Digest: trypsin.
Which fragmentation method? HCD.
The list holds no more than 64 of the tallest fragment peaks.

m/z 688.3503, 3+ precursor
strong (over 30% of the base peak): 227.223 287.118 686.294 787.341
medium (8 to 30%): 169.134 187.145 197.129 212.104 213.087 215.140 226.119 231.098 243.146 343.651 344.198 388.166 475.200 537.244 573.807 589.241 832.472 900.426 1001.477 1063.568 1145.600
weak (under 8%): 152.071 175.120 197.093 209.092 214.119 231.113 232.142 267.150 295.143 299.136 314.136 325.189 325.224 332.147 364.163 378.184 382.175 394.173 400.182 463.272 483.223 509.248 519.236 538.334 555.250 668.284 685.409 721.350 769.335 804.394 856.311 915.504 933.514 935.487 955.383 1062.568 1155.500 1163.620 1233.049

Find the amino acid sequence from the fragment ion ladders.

The precursor is at m/z 688.3503, its charge is 3+, and its neutral mass is 2062.029 Da.

y ions read from the C-terminal end; the starting point is water plus a proton (19.018):
y2 287.118: +268.100 = tentatively H + M, order unknown
y3 388.166: +101.048 = T
y4 475.200: +87.034 = S
y5 589.241: +114.041 = N
y6 686.294: +97.053 = P
y7 787.341: +101.047 = T
y8 900.426: +113.085 = L/I
y9 1001.477: +101.051 = T
Beyond the last y ion, up to the whole peptide (MH+): 1061.56 = an unresolved gap

From a start of one proton (1.007), the b ions read from the N-terminal end:
b2 214.119: +213.112 = tentatively G + R, or N + V, order unknown
b 538.334: +324.215 = an unresolved gap
b 685.409: +147.075 = F
b 832.472: +147.063 = F
b 933.514: +101.042 = T
b 1062.568: +129.054 = E
b 1163.620: +101.052 = T

Result: [213.112][324.215]FFTETLTPNST[268.100], incomplete where a mass is shown. L stands for leucine or isoleucine, which have the same mass.

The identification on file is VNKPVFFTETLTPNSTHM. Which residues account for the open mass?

- VN: calculated 213.111, observed 213.112
- KPV: calculated 324.216, observed 324.215
- HM: calculated 268.099, observed 268.100
Its calculated mass is 2062.019 Da, and the precursor gives 2062.029.

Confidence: firm
Fragment annotation:
  169.134 int(PV-CO)
  187.145 int(TL-CO)
  197.093 b2-NH3+
  197.129 int(PV)
  212.104 int(PN)
  213.087 int(TE-H2O)
  214.119 b2+
  215.140 int(TL)
  231.098 int(TE)
  243.146 int(NK)
  267.150 int(FF-CO)
  287.118 y2+
  295.143 int(FF)
  299.136 int(PNS)
  314.136 int(TET-H2O)
  325.189 b3-NH3+
  325.224 int(KPV)
  332.147 int(TET)
  343.651 y6++
  344.198 int(PVF)
  388.166 y3+
  394.173 y7++
  400.182 int(TPNS)
  475.200 y4+
  537.244 int(PNSTH)
  538.334 b5+
  589.241 y5+
  668.284 y6-H2O+
  685.409 b6+
  686.294 y6+
  769.335 y7-H2O+
  787.341 y7+
  832.472 b7+
  900.426 y8+
  915.504 b8-H2O+
  933.514 b8+
  1001.477 y9+
  1062.568 b9+
  1063.568 b9+ 13C
  1145.600 b10-H2O+
  1163.620 b10+